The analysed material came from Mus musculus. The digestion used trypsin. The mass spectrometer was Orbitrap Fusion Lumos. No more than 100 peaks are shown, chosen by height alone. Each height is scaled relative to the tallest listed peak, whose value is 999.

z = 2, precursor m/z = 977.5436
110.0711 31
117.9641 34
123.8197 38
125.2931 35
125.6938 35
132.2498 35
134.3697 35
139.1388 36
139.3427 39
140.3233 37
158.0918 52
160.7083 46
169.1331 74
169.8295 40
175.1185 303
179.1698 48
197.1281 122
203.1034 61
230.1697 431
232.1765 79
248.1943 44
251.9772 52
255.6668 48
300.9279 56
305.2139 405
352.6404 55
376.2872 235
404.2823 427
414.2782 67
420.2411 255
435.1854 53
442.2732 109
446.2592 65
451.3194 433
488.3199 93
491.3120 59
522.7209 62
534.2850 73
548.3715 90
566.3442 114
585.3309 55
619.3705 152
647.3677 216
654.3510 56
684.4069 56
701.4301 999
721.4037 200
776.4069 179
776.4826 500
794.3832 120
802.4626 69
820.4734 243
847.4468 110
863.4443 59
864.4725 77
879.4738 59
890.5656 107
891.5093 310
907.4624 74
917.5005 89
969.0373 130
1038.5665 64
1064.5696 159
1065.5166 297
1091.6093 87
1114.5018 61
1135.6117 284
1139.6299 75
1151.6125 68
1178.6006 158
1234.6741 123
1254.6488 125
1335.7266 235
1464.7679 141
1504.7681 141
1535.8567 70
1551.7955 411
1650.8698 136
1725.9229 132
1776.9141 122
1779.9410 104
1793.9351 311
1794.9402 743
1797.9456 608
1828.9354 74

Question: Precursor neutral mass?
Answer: From (m/z − 1.00728) × 2 we get 1953.073 Da.

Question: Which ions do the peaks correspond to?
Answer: 305.2139 -> tag ion, 420.2411 -> b1, 451.3194 -> y1, 534.2850 -> b3, 566.3442 -> y2, 619.3705 -> a4, 647.3677 -> b4, 776.4069 -> b5, 776.4826 -> y4, 847.4468 -> b6, 969.0373 -> parent-17^2, 1065.5166 -> b7, 1178.6006 -> b8

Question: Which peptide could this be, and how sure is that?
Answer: [TMTpro]-DGGLEAW[Dioxidation]LPLDK[TMTpro]
ID confidence: 0.90
Lower-ranked matches: none

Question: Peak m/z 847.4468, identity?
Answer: At m/z 847.4468 the ion is b6, which denotes the first 6 residues (DGGLEA), charge 1+.

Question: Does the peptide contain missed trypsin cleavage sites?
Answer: It has none.